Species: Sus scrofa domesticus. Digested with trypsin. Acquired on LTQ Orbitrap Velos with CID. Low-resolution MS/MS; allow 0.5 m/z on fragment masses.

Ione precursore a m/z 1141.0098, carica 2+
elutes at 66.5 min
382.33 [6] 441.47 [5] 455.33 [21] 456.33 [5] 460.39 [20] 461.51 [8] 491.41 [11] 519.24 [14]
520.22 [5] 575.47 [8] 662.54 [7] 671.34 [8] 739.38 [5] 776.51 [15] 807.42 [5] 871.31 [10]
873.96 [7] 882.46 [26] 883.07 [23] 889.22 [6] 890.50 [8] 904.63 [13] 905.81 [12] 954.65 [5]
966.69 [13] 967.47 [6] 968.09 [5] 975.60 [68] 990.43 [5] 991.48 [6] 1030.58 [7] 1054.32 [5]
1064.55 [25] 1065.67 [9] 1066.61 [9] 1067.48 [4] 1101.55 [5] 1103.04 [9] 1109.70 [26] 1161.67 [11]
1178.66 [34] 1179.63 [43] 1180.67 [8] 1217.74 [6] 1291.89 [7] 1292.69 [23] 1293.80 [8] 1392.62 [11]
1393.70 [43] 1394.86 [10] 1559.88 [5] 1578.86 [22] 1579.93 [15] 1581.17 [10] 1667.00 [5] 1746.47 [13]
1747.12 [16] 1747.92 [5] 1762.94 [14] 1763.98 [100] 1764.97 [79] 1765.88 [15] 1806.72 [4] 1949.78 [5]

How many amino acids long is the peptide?
It contains 20 residues.

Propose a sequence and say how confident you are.
GM(ox)GAWPSWTLNC(cam)QNSDTLAR
Confidence in the match: confident

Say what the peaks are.
460.39	y4+
575.47	y5+
662.54	y6+
776.51	y7+
904.63	y8+
1064.55	y9+
1178.66	y10+
1392.62	y12+
1578.86	y13+
1762.94	y15+
519.24	b5+
990.43	b9+
1217.74	b11+
1161.67	y10-NH3+
491.41	a5+
461.51	y4+ iso1
520.22	b5+ iso1
1065.67	y9+ iso1
1579.93	y13+ iso1

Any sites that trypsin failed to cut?
Missed cleavages: none.

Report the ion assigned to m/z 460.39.
m/z 460.39 is assigned as y4+, that is, the last 4 residues (TLAR), charge 1+.

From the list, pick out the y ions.
y4, y5, y6, y7, y8, y9, y10, y12, y13 and y15.

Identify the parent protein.
Lysozyme like 4 (LYZL4, A0A8D1GZ77), residues 119 to 138.